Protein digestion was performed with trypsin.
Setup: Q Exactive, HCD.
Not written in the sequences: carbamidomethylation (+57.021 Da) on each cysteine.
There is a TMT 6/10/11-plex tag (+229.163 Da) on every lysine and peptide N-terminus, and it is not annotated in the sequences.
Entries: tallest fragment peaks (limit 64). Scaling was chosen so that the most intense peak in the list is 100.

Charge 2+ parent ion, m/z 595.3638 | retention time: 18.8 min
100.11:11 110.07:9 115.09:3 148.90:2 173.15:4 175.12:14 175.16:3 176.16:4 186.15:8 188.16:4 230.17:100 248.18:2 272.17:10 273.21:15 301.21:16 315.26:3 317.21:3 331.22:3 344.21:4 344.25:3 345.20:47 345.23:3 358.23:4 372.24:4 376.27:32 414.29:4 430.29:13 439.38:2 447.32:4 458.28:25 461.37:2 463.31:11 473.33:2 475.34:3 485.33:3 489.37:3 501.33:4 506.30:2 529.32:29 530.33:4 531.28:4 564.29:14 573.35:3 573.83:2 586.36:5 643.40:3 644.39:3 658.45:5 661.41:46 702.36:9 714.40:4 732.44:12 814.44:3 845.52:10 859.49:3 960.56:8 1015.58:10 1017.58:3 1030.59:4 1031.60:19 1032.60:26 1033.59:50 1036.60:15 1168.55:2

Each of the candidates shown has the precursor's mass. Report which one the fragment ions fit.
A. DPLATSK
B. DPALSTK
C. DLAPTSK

The answer is C.

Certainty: 0.95
Annotation: 230.17 tag ion; 317.21 a1; 345.20 b1; 376.27 y1; 430.29 a2; 458.28 b2; 463.31 y2; 501.33 a3; 529.32 b3; 586.36 precursor-H2O^2; 643.40 y4-H2O; 644.39 y4-NH3; 661.41 y4; 732.44 y5; 814.44 b6; 845.52 y6